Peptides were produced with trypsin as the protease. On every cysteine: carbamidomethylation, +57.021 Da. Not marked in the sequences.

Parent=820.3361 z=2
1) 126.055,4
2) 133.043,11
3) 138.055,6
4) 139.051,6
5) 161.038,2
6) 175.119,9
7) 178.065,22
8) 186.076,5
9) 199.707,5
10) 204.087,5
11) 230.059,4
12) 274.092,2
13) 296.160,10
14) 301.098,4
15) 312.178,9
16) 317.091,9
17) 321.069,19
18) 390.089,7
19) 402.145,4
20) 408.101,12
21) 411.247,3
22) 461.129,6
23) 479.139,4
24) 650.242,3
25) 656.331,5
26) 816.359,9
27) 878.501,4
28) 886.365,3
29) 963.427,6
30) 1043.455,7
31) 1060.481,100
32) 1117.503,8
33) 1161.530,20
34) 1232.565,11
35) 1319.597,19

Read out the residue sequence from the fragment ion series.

Given a precursor m/z of 820.3361 and a charge of 2+, the neutral mass equals 1638.658 Da.

The y series is read from the C-terminus and starts from water plus a proton (19.018):
y1 175.119: +156.101 = R
y2 312.178: +137.059 = H
y3 411.247: +99.069 = V
y5 656.331: +245.084 = a gap (could be M + N, in either order)
y6 816.359: +160.028 = C(+57.02)
y7 963.427: +147.068 = F
y8 1060.481: +97.054 = P
y9 1161.530: +101.049 = T
y10 1232.565: +71.035 = A
y11 1319.597: +87.032 = S
What remains between the final y ion and the whole peptide (MH+)? 320.07 = perhaps C(+57.02) + C(+57.02)

From a start of one proton (1.007), the b ions read from the N-terminal end:
b2 321.069: +320.062 = perhaps C(+57.02) + C(+57.02)
b3 408.101: +87.032 = S
b4 479.139: +71.038 = A

So far the sequence reads <gap 320.062>SATPFC<gap 245.084>VHR, with masses in place of the unread parts.

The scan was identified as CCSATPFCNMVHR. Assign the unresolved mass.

C(cam)C(cam) accounts for the 320.062 gap (calc. 320.061).
NM accounts for the 245.084 gap (calc. 245.083).
Calculated mass 1638.652 Da; observed 1638.658 Da.

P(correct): 0.99
Marked peaks: {"133.043": "a1", "175.119": "y1", "312.178": "y2", "321.069": "b2", "390.089": "b3-H2O", "408.101": "b3", "411.247": "y3", "461.129": "b4-H2O", "479.139": "b4", "650.242": "PFCNM internal", "656.331": "y5", "816.359": "y6", "963.427": "y7", "1043.455": "y8-NH3", "1060.481": "y8", "1161.530": "y9", "1232.565": "y10", "1319.597": "y11"}